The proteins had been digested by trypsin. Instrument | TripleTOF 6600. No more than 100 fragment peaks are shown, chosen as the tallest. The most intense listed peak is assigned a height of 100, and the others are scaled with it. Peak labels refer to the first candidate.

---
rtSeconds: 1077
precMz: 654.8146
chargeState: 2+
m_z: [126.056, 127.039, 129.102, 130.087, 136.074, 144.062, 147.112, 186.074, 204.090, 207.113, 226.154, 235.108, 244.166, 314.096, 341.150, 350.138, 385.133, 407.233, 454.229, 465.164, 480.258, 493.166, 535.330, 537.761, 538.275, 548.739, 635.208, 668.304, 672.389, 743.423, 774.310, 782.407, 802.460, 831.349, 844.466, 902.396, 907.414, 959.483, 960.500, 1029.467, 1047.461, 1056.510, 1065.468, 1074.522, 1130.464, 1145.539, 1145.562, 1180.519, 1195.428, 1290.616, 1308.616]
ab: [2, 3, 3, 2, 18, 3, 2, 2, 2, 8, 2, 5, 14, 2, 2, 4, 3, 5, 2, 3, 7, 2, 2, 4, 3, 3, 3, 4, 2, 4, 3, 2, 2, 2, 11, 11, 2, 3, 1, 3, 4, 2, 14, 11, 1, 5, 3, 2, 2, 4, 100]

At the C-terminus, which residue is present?
K = lysine.

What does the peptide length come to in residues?
Number of residues: 11.

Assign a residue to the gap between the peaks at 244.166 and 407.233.
A difference of 163.067 is observed; it matches tyrosine (Y), residue mass 163.063.

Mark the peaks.
y1 +K 147.112, y2 +P 244.166, y3 +Y 407.233, y4 +K 535.330, y5 +H 672.389, y6 +A 743.423, y7 +T 844.466, y8 +D 959.483, y8 2+ 480.258, y9 +D 1074.522, y9 2+ 537.761, y10 +A 1145.562, b2 +YA 235.108, b3 +D 350.138, b4 +D 465.164, b7 +TAH 774.310, b8 +K 902.396, b9 +Y 1065.468, y1-H2O 129.102, y1-NH3 130.087, y2-H2O 226.154, y9-H2O 1056.510, b9-H2O 1047.461, a2 207.113, Y immonium 136.074

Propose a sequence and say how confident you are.
#1 YADDTAHKYPK | 0.99

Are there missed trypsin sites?
1 found, after K8.

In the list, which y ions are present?
y1, y2, y3, y4, y5, y6, y7, y8, y9 and y10.

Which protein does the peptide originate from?
Vitellogenin-1 (A0A1Z5LIL2), residues 111 to 121.